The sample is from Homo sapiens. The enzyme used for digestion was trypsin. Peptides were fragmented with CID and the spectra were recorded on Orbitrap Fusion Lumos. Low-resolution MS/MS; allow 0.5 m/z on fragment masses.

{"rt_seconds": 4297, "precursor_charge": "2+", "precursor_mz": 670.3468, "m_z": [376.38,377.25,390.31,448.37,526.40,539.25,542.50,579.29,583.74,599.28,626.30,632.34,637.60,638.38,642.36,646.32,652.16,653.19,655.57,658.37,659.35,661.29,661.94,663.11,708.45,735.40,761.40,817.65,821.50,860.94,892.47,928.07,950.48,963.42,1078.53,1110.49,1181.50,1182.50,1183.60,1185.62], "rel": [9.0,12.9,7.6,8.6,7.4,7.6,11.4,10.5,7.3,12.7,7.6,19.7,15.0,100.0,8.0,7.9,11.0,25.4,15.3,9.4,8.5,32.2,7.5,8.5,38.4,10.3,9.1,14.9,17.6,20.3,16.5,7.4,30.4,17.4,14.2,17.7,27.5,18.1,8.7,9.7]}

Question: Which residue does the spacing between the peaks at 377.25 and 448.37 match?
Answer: The residue mass of alanine (A) is 71.04, which matches the gap of 71.12.

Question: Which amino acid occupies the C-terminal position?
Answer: Arginine, written R.

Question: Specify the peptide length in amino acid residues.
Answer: A total of 9 residues.

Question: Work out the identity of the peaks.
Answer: b4 = 708.45 | prec-H2O++ = 661.29 | b6 = 950.48 | y5 = 632.34 | b5 = 821.50 | y8 = 963.42 | y7 = 892.47 | b7 = 1078.53 | b1 = 377.25 | b3 = 579.29 | y6 = 761.40 | b2 = 448.37 | y3 = 390.31

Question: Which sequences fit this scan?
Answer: {"(+229.16)-FAMELEQSR": "high"}

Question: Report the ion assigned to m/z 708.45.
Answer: The ion b4 accounts for m/z 708.45: the first 4 residues (FAME), charge 1+.

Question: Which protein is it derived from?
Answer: DNA polymerase kappa (POLK, Q9UBT6), residues 89 to 97.

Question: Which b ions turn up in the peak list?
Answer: b1, b2, b3, b4, b5, b6 and b7.

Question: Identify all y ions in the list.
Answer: y3, y5, y6, y7 and y8.